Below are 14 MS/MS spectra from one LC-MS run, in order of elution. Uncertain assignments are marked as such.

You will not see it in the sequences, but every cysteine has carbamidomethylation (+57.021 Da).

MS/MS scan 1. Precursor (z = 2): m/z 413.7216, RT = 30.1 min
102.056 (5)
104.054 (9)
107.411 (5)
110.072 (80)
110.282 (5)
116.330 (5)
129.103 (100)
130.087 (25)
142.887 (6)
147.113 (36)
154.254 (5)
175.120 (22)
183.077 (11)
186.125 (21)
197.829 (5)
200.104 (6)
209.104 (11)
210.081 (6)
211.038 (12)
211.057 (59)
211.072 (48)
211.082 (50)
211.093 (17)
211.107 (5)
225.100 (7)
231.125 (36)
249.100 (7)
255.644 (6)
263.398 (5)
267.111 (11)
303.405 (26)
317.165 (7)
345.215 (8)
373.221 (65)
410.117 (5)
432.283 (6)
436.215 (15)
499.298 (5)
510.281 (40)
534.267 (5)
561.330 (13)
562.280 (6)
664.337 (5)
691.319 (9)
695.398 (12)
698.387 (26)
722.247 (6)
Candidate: MGKHPTR (0.55)
Annotated peaks:
102.056 (5) ?
104.054 (9) imm M
107.411 (5) ?
110.072 (80) imm H
110.282 (5) ?
116.330 (5) ?
129.103 (100) ?
130.087 (25) ?
142.887 (6) ?
147.113 (36) ?
154.254 (5) ?
175.120 (22) y1
183.077 (11) ?
186.125 (21) ?
197.829 (5) ?
200.104 (6) ?
209.104 (11) ?
210.081 (6) ?
211.038 (12) ?
211.057 (59) ?
211.072 (48) ?
211.082 (50) ?
211.093 (17) ?
211.107 (5) ?
225.100 (7) ?
231.125 (36) ?
249.100 (7) ?
255.644 (6) y4++
263.398 (5) ?
267.111 (11) ?
303.405 (26) ?
317.165 (7) b3
345.215 (8) ?
373.221 (65) y3
410.117 (5) ?
432.283 (6) ?
436.215 (15) b4-H2O
499.298 (5) ?
510.281 (40) y4
534.267 (5) ?
561.330 (13) ?
562.280 (6) ?
664.337 (5) ?
691.319 (9) ?
695.398 (12) y6
698.387 (26) ?
722.247 (6) ?

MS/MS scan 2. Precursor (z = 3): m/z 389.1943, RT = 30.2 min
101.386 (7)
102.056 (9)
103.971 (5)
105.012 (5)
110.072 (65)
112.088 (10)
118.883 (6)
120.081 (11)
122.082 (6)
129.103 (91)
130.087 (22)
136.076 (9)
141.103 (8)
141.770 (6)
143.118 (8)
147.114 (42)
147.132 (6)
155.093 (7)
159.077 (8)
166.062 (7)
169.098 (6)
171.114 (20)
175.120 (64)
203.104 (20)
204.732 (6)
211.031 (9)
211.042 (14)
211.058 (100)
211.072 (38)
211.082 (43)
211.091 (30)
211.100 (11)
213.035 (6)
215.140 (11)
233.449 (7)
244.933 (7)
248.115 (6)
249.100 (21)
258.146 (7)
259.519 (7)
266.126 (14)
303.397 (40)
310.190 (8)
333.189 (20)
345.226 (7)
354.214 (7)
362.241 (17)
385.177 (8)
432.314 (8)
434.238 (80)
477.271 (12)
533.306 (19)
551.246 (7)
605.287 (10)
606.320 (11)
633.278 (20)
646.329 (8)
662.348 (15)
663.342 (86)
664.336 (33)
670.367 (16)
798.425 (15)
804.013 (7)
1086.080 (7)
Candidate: TEHQHVTGTR (0.85)
Elemental formula: C47H76N18O17
Error: -2.2 ppm
Annotated peaks:
101.386 (7) ?
102.056 (9) imm E
103.971 (5) ?
105.012 (5) ?
110.072 (65) imm H
112.088 (10) imm R-NH3
118.883 (6) ?
120.081 (11) ?
122.082 (6) ?
129.103 (91) ?
130.087 (22) ?
136.076 (9) ?
141.103 (8) ?
141.770 (6) ?
143.118 (8) ?
147.114 (42) ?
147.132 (6) ?
155.093 (7) ?
159.077 (8) ?
166.062 (7) ?
169.098 (6) ?
171.114 (20) ?
175.120 (64) y1
203.104 (20) a2
204.732 (6) ?
211.031 (9) ?
211.042 (14) ?
211.058 (100) ?
211.072 (38) ?
211.082 (43) ?
211.091 (30) ?
211.100 (11) ?
213.035 (6) ?
215.140 (11) ?
233.449 (7) ?
244.933 (7) ?
248.115 (6) ?
249.100 (21) ?
258.146 (7) internal VTG
259.519 (7) ?
266.126 (14) ?
303.397 (40) ?
310.190 (8) ?
333.189 (20) y3
345.226 (7) ?
354.214 (7) ?
362.241 (17) ?
385.177 (8) ?
432.314 (8) ?
434.238 (80) y4
477.271 (12) ?
533.306 (19) y5
551.246 (7) ?
605.287 (10) ?
606.320 (11) ?
633.278 (20) b5
646.329 (8) ?
662.348 (15) ?
663.342 (86) ?
664.336 (33) ?
670.367 (16) y6
798.425 (15) y7
804.013 (7) ?
1086.080 (7) ?

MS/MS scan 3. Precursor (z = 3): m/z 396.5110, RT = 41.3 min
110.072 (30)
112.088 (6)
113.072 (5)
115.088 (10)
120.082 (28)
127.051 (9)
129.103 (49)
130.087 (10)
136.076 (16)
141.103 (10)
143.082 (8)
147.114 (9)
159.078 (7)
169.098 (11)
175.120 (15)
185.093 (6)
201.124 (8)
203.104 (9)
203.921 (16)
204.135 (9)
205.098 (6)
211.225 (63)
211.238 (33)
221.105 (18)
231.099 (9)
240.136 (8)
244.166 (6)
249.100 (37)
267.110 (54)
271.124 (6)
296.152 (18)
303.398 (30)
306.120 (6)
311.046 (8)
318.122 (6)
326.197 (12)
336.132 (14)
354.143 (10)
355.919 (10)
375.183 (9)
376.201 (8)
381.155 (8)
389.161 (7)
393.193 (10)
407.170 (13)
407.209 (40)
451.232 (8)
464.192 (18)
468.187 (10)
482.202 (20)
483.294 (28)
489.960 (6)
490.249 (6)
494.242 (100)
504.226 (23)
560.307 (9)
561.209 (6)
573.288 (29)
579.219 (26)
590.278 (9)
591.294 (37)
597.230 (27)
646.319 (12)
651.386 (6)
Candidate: EHSAGDPSMRT (0.95)
Elemental formula: C46H74N16O19S
Error: +6.3 ppm
Annotated peaks:
110.072 (30) imm H
112.088 (6) imm R-NH3
113.072 (5) ?
115.088 (10) ?
120.082 (28) ?
127.051 (9) ?
129.103 (49) ?
130.087 (10) ?
136.076 (16) ?
141.103 (10) ?
143.082 (8) ?
147.114 (9) ?
159.078 (7) internal SA
169.098 (11) ?
175.120 (15) ?
185.093 (6) internal PS
201.124 (8) ?
203.104 (9) ?
203.921 (16) ?
204.135 (9) ?
205.098 (6) ?
211.225 (63) ?
211.238 (33) ?
221.105 (18) ?
231.099 (9) ?
240.136 (8) ?
244.166 (6) ?
249.100 (37) b2-H2O
267.110 (54) b2
271.124 (6) ?
296.152 (18) y5++
303.398 (30) ?
306.120 (6) ?
311.046 (8) ?
318.122 (6) ?
326.197 (12) ?
336.132 (14) b3-H2O
354.143 (10) b3
355.919 (10) ?
375.183 (9) internal SMR
376.201 (8) ?
381.155 (8) ?
389.161 (7) ?
393.193 (10) ?
407.170 (13) b4-H2O
407.209 (40) y3
451.232 (8) ?
464.192 (18) b5-H2O
468.187 (10) ?
482.202 (20) b5
483.294 (28) ?
489.960 (6) ?
490.249 (6) ?
494.242 (100) y4
504.226 (23) ?
560.307 (9) ?
561.209 (6) ?
573.288 (29) y5-H2O
579.219 (26) b6-H2O
590.278 (9) ?
591.294 (37) y5
597.230 (27) b6
646.319 (12) ?
651.386 (6) ?

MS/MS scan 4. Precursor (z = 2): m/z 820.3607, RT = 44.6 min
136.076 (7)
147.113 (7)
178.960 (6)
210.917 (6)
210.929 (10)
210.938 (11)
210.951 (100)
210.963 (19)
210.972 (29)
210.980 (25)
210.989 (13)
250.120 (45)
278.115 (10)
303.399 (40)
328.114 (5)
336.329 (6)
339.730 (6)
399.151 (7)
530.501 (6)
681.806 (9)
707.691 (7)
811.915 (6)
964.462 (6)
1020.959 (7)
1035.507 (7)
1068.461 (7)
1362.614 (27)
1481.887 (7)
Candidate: NYPDDASENTEEKK (0.80)
Annotated peaks:
136.076 (7) imm Y
147.113 (7) y1
178.960 (6) ?
210.917 (6) ?
210.929 (10) ?
210.938 (11) ?
210.951 (100) ?
210.963 (19) ?
210.972 (29) ?
210.980 (25) ?
210.989 (13) ?
250.120 (45) a2
278.115 (10) b2
303.399 (40) ?
328.114 (5) internal PDD
336.329 (6) ?
339.730 (6) ?
399.151 (7) internal PDDA
530.501 (6) ?
681.806 (9) y12++
707.691 (7) ?
811.915 (6) ?
964.462 (6) y8
1020.959 (7) ?
1035.507 (7) y9
1068.461 (7) ?
1362.614 (27) y12
1481.887 (7) ?

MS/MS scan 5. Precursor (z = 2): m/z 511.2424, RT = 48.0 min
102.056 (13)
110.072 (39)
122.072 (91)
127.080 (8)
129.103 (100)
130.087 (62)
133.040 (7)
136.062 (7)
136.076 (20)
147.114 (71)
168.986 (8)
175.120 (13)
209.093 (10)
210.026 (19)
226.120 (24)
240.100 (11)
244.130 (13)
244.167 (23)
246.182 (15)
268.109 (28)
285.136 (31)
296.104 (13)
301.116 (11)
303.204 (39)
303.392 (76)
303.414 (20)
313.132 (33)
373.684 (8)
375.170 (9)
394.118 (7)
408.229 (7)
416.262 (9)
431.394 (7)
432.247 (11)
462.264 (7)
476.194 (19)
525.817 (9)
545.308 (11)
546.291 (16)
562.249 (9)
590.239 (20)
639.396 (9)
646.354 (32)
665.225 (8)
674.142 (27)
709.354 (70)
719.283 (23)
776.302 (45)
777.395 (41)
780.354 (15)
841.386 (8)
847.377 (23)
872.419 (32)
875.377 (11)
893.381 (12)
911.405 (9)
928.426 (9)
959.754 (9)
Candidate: not identified

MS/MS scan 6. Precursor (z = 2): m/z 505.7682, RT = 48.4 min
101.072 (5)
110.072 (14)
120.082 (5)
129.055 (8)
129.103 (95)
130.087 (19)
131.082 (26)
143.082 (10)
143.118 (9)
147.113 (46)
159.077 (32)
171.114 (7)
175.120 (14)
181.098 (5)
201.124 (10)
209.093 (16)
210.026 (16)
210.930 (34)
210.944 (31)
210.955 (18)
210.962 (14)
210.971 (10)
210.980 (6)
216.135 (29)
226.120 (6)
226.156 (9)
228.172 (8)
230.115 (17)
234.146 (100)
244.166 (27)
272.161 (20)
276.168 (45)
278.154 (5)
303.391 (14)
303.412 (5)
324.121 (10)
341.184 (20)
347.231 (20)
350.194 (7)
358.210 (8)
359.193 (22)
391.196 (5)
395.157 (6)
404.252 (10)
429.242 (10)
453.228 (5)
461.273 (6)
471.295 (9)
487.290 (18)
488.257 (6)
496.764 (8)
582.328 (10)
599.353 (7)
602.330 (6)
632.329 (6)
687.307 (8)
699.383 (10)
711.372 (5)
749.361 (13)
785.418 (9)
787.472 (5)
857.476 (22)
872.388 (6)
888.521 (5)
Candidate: QPDAQLNPK (0.98)
Elemental formula: C43H71N13O15
Error: +2.6 ppm
Annotated peaks:
101.072 (5) a1
110.072 (14) ?
120.082 (5) ?
129.055 (8) ?
129.103 (95) y1-H2O
130.087 (19) y1-NH3
131.082 (26) ?
143.082 (10) ?
143.118 (9) ?
147.113 (46) y1
159.077 (32) ?
171.114 (7) ?
175.120 (14) ?
181.098 (5) ?
201.124 (10) ?
209.093 (16) b2-NH3
210.026 (16) ?
210.930 (34) ?
210.944 (31) ?
210.955 (18) ?
210.962 (14) ?
210.971 (10) ?
210.980 (6) ?
216.135 (29) ?
226.120 (6) b2
226.156 (9) y2-H2O
228.172 (8) ?
230.115 (17) ?
234.146 (100) ?
244.166 (27) y2
272.161 (20) ?
276.168 (45) ?
278.154 (5) ?
303.391 (14) ?
303.412 (5) ?
324.121 (10) b3-NH3
341.184 (20) y3-NH3
347.231 (20) ?
350.194 (7) ?
358.210 (8) y3
359.193 (22) ?
391.196 (5) ?
395.157 (6) b4-NH3
404.252 (10) ?
429.242 (10) ?
453.228 (5) ?
461.273 (6) ?
471.295 (9) y4
487.290 (18) ?
488.257 (6) ?
496.764 (8) p-H2O++
582.328 (10) y5-NH3
599.353 (7) y5
602.330 (6) ?
632.329 (6) ?
687.307 (8) ?
699.383 (10) ?
711.372 (5) ?
749.361 (13) b7-H2O
785.418 (9) y7
787.472 (5) ?
857.476 (22) ?
872.388 (6) ?
888.521 (5) ?

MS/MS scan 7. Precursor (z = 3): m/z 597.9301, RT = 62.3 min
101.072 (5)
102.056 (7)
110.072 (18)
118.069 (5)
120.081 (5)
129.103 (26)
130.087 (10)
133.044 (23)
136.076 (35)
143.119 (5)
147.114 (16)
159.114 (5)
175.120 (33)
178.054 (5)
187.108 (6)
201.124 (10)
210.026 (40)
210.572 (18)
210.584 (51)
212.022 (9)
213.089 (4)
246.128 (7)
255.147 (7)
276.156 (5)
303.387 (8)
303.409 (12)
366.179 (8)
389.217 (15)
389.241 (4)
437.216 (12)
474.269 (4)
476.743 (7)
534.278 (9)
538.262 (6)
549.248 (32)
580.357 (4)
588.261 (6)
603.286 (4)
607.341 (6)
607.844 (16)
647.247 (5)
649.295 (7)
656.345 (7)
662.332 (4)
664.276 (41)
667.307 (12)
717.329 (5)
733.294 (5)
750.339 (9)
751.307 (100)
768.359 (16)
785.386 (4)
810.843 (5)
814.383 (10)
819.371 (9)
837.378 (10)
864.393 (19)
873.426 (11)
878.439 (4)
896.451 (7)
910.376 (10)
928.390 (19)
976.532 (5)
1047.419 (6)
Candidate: none found

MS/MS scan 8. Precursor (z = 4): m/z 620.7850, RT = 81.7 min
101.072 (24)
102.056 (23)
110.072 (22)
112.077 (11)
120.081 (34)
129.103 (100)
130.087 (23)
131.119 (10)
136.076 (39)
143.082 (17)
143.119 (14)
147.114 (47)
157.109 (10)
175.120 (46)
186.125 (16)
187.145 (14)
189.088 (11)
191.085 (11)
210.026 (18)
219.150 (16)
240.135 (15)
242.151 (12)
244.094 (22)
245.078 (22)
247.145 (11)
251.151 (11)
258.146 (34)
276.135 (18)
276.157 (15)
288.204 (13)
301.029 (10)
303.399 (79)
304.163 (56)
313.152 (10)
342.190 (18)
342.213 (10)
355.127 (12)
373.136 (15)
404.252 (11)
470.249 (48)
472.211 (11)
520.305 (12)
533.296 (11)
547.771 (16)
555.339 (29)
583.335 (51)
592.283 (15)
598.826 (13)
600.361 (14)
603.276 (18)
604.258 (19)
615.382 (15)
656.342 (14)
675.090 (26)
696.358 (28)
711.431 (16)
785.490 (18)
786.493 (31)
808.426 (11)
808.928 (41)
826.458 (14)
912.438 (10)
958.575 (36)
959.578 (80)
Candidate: unidentified

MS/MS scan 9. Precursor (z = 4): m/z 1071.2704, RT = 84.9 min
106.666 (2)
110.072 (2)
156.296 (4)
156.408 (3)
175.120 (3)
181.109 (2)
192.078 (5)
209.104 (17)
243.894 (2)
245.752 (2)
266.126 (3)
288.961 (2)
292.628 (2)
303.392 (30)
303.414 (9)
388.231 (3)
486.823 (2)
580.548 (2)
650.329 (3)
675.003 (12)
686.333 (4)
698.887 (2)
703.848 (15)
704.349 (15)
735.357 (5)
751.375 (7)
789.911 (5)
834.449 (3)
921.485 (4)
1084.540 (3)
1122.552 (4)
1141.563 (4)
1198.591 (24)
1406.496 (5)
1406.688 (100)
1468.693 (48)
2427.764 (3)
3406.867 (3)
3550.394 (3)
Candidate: unassigned

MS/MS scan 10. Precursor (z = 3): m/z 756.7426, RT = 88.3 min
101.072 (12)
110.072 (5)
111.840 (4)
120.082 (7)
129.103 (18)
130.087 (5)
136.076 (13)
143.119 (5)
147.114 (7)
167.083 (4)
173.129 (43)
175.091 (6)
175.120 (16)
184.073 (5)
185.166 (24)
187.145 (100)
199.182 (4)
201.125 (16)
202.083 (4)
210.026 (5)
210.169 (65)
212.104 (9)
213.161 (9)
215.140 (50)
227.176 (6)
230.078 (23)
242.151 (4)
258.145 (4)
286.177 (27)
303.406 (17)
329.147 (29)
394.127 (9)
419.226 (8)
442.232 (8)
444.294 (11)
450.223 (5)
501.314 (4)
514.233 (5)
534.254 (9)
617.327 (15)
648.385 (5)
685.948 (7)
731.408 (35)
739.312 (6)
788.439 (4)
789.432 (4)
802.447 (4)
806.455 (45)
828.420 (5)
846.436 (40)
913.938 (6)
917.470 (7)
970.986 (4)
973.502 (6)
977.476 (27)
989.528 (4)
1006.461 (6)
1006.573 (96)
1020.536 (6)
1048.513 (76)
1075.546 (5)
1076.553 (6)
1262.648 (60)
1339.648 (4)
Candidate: unknown

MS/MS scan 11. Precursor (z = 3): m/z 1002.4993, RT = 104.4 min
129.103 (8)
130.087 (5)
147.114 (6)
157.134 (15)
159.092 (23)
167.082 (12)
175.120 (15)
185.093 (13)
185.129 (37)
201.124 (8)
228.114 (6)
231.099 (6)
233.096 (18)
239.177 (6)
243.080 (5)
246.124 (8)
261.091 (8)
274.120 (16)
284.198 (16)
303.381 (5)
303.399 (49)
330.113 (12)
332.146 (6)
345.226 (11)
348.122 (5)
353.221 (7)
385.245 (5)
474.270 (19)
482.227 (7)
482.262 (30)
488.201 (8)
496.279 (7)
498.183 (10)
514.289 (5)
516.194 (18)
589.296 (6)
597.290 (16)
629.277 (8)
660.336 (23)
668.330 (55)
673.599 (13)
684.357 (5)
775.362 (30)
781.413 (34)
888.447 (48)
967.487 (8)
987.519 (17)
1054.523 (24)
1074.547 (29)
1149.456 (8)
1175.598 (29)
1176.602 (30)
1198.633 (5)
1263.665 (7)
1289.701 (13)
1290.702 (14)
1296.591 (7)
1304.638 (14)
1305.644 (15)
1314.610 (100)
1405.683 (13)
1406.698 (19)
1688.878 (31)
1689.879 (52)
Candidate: unassigned

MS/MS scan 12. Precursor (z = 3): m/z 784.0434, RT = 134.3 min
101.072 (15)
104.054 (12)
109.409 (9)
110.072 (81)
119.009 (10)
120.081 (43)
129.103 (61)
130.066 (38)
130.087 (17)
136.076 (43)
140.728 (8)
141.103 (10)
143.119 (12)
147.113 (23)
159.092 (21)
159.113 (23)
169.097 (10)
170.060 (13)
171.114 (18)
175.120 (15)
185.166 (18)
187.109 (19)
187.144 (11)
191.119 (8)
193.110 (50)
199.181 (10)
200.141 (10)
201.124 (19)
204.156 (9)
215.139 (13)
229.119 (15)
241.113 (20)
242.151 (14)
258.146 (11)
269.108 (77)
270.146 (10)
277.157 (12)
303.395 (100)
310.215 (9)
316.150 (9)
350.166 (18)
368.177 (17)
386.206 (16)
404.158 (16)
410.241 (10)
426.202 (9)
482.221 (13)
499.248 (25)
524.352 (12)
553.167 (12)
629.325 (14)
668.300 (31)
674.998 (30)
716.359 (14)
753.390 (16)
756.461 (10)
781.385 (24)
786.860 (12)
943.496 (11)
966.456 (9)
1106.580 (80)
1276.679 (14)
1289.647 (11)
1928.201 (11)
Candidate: unidentified

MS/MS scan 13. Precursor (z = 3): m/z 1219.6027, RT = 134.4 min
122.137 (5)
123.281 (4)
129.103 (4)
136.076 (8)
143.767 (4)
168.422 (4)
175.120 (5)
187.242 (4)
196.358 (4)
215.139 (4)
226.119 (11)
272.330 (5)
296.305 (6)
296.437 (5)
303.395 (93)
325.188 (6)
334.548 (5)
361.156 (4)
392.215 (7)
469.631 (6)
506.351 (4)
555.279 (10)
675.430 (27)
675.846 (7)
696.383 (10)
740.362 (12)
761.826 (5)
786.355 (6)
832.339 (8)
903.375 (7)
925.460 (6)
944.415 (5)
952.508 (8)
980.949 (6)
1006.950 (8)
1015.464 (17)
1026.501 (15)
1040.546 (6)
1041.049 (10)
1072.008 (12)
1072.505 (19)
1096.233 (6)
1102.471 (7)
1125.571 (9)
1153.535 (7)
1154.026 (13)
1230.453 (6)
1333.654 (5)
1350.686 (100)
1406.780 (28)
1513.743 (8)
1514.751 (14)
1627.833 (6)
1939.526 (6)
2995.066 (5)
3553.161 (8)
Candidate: unidentified

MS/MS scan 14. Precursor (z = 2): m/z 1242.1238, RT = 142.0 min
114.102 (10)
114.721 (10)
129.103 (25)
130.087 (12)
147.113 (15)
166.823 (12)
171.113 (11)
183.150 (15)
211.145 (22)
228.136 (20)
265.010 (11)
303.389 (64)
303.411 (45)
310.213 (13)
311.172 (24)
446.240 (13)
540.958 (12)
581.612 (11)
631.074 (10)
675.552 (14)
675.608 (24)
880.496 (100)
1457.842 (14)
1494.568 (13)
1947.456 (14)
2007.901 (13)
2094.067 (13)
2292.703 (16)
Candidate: unknown

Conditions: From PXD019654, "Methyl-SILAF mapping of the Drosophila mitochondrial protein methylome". Taxon: Drosophila melanogaster. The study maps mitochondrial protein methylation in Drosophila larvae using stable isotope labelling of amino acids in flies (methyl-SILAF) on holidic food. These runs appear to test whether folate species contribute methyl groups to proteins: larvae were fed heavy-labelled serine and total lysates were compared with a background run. enzyme=trypsin. Precursor fragmentation: HCD.